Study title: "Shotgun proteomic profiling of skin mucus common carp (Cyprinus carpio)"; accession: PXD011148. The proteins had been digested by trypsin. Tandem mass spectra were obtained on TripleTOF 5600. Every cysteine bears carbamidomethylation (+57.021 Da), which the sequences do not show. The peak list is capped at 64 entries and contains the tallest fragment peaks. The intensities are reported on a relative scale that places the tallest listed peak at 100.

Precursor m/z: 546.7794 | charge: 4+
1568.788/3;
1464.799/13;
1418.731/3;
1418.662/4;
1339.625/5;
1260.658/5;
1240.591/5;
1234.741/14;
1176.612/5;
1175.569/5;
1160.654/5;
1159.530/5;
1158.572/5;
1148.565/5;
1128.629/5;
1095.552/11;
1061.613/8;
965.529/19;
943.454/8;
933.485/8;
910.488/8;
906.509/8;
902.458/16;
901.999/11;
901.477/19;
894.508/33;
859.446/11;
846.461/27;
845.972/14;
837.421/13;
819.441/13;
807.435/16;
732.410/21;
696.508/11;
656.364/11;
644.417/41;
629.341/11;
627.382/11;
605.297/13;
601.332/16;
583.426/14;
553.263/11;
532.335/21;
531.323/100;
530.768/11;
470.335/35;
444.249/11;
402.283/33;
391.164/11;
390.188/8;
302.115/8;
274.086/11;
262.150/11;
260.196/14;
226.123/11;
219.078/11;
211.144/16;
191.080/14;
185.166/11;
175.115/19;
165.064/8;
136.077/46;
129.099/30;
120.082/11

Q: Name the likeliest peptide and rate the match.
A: M(+15.99)AM(+15.99)QNLNDRLASYLEKVR
Est. probability: 99%

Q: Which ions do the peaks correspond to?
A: Imm-Y (136.077) | b2 (219.078) | y3 (402.283) | y4 (531.323) | y5-NH3 (627.382) | y5 (644.417) | y12^2 (732.410) | y14^2 (845.972) | y7 (894.508) | y15-NH3^2 (901.477) | y8 (965.529) | y9-NH3 (1061.613) | y10 (1234.741)

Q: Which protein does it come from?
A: Keratin 18a, tandem duplicate 1 (A0A8C1QYZ8), residues 87 to 104 (shared; other genes: 3).

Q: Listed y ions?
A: y3, y4, y5, y7, y8, y10, y12 and y14.

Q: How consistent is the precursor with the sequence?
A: That is an error of +2.6 ppm, since the calculated m/z is 546.7780.

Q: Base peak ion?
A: What appears at m/z 531.323 is y4, namely the last 4 residues (EKVR), charge 1+.